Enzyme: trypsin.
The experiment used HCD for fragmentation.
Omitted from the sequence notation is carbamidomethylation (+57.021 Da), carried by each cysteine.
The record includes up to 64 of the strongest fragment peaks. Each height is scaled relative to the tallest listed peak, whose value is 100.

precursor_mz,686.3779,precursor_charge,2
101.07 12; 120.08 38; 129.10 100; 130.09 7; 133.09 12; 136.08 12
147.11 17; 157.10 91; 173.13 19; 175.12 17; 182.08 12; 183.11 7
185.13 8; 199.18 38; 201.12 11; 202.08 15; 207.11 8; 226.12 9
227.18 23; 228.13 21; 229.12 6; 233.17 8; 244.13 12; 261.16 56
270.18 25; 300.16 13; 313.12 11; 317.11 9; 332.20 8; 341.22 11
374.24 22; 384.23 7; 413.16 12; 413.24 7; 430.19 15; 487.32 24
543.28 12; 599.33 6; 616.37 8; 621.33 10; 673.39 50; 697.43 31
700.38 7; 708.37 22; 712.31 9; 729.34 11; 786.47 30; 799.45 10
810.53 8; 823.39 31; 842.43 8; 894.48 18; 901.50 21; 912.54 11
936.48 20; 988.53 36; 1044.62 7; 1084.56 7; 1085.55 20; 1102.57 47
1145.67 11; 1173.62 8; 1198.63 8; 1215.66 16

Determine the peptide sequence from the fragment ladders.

A neutral mass of 1370.741 Da follows from the precursor at m/z 686.3779 with charge 2+.

For the y series, read from the C-terminus and start from water plus a proton (19.018):
y1 147.11: +128.09 = K
y2 261.16: +114.05 = N
y3 374.24: +113.08 = L/I
y4 487.32: +113.08 = L/I
y5 616.37: +129.05 = E
y6 673.39: +57.02 = G
y7 786.47: +113.08 = L/I
y8 901.50: +115.03 = D
y9 988.53: +87.03 = S
y10 1102.57: +114.04 = N
y11 1215.66: +113.09 = L/I
From the final y ion to the whole peptide (MH+): 156.09 = tentatively R, or G + V, order unknown

b ions in order from the N-terminus, measured from a proton (1.007):
b ion 157.10: +156.09 = tentatively R, or G + V, order unknown
b ion 270.18: +113.08 = L/I
b ion 384.23: +114.05 = N

Sequence with mass gaps: [gap 156.09]LNSDLGELLNK. Mass does not tell L from I, so L stands for either.

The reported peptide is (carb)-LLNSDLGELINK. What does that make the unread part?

156.09 Da is (carb)-L, whose residues add up to 156.090.
The whole peptide comes to 1370.741 Da, against 1370.741 measured.

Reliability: firm, 99%
Fragment assignments: 129.10 a1, 157.10 b1, 261.16 y2, 673.39 y6, 1102.57 y10, 199.18 int. LI-CO, 988.53 y9, 786.47 y7, 270.18 b2, 487.32 y4, 227.18 int. LI, 374.24 y3, 901.50 y8, 228.13 int. LN, 1085.55 y10-NH3, 147.11 y1, 1215.66 y11, 430.19 int. LNSD, 202.08 int. NS, 300.16 int. LGE, 543.28 y10-NH3^2, 244.13 y2-NH3, 341.22 int. LIN, 201.12 int. DL-CO, 317.11 int. NSD, 1198.63 y11-NH3, 616.37 y5, 384.23 b3, 413.24 int. LGEL, 130.09 y1-NH3, 1084.56 y10-H2O, 229.12 int. DL, 599.33 y5-NH3